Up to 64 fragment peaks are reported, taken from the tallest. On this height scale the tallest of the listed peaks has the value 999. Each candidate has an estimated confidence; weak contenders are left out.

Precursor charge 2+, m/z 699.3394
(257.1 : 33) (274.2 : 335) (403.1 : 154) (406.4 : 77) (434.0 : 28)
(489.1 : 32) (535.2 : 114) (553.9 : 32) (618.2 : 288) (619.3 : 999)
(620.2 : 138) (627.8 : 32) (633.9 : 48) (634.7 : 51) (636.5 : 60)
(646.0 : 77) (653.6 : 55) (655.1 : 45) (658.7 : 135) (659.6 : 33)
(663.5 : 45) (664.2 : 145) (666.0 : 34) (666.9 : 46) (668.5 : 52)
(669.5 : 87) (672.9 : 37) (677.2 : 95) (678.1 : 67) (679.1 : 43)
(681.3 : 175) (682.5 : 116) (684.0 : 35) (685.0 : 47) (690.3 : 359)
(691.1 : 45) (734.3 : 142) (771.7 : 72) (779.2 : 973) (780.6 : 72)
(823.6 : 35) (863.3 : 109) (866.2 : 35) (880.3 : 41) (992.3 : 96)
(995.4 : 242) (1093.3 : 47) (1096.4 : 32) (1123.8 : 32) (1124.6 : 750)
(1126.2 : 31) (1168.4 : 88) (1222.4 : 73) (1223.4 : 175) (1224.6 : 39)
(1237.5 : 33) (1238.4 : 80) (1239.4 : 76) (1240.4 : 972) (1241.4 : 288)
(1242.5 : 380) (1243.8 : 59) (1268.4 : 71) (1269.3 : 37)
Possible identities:
1. (+304.21)-TEEDSEEVR	99%
PTMs: a TMTpro tag on the N-terminus; Calculated mass: 1396.6643 Da; Precursor mass error: -0.0 ppm; Intensity explained: 53%; Bonds covered: 8 of 8; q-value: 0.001; Protein: Hsp90 co-chaperone Cdc37 (CDC37, Q16543); Location: 136-144; Organism: Homo sapiens; Neutral mass: 1396.664 Da; Order not shown by the fragments: none
Ion assignments: 257.1 is y2-17, 274.2 is y2, 403.1 is y3, 535.2 is b2, 619.3 is y5, 620.2 is y5 M+1, 664.2 is b3, 690.3 is p-18(2+), 734.3 is y6, 779.2 is b4, 863.3 is y7, 866.2 is b5, 992.3 is y8, 995.4 is b6, 1096.4 is a7, 1124.6 is b7, 1223.4 is b8, 1224.6 is b8 M+1

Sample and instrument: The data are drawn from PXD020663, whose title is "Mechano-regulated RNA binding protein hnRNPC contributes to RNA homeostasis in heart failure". Sampled organism(s): Homo sapiens. The digestion used trypsin. Recorded with CID fragmentation (instrument: Orbitrap Fusion Lumos). Fragments were measured at unit resolution, so match them within 0.5 m/z.